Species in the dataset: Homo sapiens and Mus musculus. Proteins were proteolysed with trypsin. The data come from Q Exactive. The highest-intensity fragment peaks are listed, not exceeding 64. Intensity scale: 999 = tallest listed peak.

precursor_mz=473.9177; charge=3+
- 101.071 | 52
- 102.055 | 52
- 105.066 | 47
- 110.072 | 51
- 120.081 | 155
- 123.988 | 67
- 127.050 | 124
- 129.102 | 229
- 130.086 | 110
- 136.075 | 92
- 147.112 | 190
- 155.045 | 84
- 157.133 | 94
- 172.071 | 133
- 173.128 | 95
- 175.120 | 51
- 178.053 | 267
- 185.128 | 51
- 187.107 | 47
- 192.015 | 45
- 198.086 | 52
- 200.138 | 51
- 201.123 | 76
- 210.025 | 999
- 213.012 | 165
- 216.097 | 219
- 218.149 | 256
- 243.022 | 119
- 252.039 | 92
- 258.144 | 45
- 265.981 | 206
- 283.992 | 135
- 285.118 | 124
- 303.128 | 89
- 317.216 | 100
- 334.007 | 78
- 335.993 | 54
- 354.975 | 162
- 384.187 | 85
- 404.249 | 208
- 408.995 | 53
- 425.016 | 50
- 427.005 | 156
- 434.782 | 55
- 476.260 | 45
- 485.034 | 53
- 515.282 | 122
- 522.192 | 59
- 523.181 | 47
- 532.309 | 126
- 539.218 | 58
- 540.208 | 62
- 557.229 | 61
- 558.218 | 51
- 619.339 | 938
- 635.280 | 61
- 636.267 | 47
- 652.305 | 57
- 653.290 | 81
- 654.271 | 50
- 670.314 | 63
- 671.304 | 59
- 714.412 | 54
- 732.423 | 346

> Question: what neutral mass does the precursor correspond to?
The m/z less the proton mass (1.00728), all multiplied by 3, is 1418.731 Da.

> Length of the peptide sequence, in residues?
Its length is 14 residues.

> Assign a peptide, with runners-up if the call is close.
1. GNNTTSLLSQSVAK: 99%

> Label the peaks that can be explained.
619.34 = y6, 732.42 = y7, 218.15 = y2, 129.10 = y1-H2O, 404.25 = y4, 147.11 = y1, 172.07 = b2, 532.31 = y5, 285.12 = int(SQS-H2O), 515.28 = y5-NH3, 130.09 = y1-NH3, 317.22 = y3, 303.13 = int(SQS), 155.05 = b2-NH3, 201.12 = y2-NH3, 670.31 = b7-H2O, 557.23 = b6-H2O, 714.41 = y7-H2O, 101.07 = immonium Q, 200.14 = y2-H2O, 558.22 = b6-NH3, 258.14 = y5-NH3++

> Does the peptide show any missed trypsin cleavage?
The peptide contains none.

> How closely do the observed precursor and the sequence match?
The computed m/z is 473.9195; the error is therefore -3.7 ppm.

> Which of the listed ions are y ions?
y1, y2, y3, y4, y5, y6 and y7.